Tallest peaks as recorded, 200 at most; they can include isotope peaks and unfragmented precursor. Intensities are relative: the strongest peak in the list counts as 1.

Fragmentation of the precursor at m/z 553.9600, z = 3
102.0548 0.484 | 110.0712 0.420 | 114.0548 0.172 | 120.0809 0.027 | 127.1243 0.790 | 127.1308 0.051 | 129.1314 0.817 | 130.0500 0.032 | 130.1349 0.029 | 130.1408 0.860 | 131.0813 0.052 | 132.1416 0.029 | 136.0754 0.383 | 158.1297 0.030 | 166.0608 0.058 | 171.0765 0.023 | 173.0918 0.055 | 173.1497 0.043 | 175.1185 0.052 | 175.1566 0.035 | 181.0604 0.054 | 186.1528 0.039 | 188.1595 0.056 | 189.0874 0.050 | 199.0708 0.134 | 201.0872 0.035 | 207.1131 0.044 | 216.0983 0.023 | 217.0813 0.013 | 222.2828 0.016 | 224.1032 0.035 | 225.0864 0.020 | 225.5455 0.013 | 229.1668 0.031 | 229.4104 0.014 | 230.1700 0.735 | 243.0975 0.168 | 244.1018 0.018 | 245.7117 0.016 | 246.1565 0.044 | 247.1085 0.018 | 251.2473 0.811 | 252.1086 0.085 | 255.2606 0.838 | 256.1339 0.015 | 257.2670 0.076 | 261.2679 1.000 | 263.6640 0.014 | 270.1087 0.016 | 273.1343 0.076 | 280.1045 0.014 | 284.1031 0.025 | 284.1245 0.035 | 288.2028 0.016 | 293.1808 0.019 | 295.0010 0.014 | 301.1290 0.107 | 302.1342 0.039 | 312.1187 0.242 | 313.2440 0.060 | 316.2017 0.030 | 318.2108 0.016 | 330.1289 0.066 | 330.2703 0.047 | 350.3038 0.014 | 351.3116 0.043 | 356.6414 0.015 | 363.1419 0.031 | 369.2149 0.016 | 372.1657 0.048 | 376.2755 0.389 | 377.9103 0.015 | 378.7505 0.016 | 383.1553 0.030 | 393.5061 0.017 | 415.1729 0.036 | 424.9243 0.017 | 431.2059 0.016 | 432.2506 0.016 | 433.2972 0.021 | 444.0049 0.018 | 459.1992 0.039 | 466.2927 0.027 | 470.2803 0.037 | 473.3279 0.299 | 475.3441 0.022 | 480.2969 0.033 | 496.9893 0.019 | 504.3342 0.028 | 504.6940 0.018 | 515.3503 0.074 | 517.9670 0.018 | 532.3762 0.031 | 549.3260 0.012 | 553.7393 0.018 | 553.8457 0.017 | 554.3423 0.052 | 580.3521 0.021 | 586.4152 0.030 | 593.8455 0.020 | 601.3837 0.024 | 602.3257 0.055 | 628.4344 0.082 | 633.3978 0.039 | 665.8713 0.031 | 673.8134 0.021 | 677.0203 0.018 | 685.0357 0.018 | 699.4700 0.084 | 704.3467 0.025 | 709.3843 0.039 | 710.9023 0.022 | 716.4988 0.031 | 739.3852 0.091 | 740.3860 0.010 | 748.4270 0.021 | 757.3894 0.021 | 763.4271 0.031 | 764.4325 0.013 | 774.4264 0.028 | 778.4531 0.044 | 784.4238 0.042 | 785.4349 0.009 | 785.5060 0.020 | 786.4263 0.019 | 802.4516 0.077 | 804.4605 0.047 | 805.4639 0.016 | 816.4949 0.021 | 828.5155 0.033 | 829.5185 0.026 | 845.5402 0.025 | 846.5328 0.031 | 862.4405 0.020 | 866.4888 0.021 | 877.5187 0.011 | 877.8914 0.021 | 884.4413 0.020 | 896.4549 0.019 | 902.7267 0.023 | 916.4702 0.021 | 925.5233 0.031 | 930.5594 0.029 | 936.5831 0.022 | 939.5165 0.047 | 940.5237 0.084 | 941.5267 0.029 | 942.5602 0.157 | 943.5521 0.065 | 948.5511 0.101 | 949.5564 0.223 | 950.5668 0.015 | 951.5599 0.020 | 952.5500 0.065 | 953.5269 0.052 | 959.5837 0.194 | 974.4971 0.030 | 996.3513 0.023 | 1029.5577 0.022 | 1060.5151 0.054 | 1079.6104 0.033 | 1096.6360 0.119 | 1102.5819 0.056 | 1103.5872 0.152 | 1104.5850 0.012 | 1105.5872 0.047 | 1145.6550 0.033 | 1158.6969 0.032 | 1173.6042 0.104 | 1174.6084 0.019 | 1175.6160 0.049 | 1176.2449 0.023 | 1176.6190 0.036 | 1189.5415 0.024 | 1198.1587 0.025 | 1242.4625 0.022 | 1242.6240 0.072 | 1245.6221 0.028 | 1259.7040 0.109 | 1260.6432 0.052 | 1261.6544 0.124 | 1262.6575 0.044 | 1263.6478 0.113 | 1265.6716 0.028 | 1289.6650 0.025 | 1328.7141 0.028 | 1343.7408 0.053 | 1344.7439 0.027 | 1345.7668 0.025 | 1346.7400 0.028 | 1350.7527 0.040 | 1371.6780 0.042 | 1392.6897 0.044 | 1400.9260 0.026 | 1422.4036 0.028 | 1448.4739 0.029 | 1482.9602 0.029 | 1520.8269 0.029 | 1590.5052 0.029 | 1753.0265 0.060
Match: [+42.0106]-AESAYHNEALRK[+229.1629] (confidence 99%)
Calculated mass: 1658.8579 Da | Mass error: +0.1 ppm | Explained intensity: 44% | Bond coverage: 10 of 11 | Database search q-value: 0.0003 | Source protein: Uncharacterized protein (MGAL_10B055846, A0A8B6FNK9) | Precursor neutral mass: 1658.858 Da | Stretches of unproven order: A9-L10
Assigned peaks: 130.1408 -> tag reporter | 129.1314 -> tag reporter | 127.1243 -> tag reporter | 230.1700 -> whole tag | 102.0548 -> Imm-E | 110.0712 -> Imm-H | 376.2755 -> y1 | 136.0754 -> Imm-Y | 312.1187 -> b3-H2O | 959.5837 -> y6 | 114.0548 -> b1 | 243.0975 -> b2 | 942.5602 -> y6-NH3 | 1096.6360 -> y7 | 1259.7040 -> y8 | 699.4700 -> y4-NH3 | 628.4344 -> y3-NH3 | 515.3503 -> y2-NH3 | 330.1289 -> b3 | 127.1308 -> tag reporter | 372.1657 -> internal AYH | 709.3843 -> y10++ | 459.1992 -> internal SAYH | 415.1729 -> internal YHN | 828.5155 -> y5-NH3 | 1079.6104 -> y7-NH3 | 480.2969 -> y6++ | 532.3762 -> y2 | 716.4988 -> y4 | 665.8713 -> y9++ | 383.1553 -> b4-H2O | 130.1349 -> tag reporter | 829.5185 -> y5-NH3 isotope | 845.5402 -> y5 | 225.0864 -> b2-H2O | 244.1018 -> b2 isotope

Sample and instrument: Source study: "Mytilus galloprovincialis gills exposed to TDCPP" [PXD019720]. The sample was prepared from Mytilus galloprovincialis. Conditions of this sample: run type: fraction series; material: gills; mixed conditions: control, solvent control (acetone) and TDCPP 10 µg/L at 7 and 28 days; extract: high pH reversed-phase peptide fraction; fraction: fraction 4. The proteins had been digested by trypsin. Mass spectrometer used: LTQ Orbitrap Elite.